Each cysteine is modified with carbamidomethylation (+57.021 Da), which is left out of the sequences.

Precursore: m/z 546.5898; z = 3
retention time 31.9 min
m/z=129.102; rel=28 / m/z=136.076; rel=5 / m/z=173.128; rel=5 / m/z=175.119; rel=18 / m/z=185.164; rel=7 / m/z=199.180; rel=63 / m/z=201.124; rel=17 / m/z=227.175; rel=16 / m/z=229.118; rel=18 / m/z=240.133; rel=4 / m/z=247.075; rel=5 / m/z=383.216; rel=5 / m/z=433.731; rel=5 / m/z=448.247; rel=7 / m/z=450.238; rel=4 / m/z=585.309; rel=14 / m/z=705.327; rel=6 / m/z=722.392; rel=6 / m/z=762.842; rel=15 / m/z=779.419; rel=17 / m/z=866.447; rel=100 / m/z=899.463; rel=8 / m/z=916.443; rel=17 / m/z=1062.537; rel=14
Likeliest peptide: IDMSEYGEKHSVSR (confident, 99%)
Intensity explained: 31%; Cleavages seen: 7 of 13; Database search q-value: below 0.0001; Precursor neutral mass: 1636.748 Da; Order not shown by the fragments: M3-E5, G7-K9, S11-S13
Matched peaks: 175.119 [y1] | 448.247 [y4] | 585.309 [y5] | 899.463 [y8] | 450.238 [y8^2+] | 1062.537 [y9] | 705.327 [y12^2+] | 762.842 [y13^2+] | 229.118 [b2] | 201.124 [a2] | 136.076 [Imm-Y]
Another precursor seems to contribute: IISGPEIHAR [z=2] - 227.175 [b2] | 383.216 [y3] | 722.392 [y6] | 779.419 [y7] | 866.447 [y8]

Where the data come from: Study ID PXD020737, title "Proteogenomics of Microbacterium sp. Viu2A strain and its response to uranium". Sample: Microbacterium sp. Proteins separated briefly by SDS-PAGE, excised as polyacrylamide bands, trypsin-digested; peptides analysed by nanoLC-MS/MS on a Q Exactive HF with a 180-min gradient. Experimental condition: strain: Viu2A. The proteins underwent trypsin digestion. The instrument was Q Exactive HF.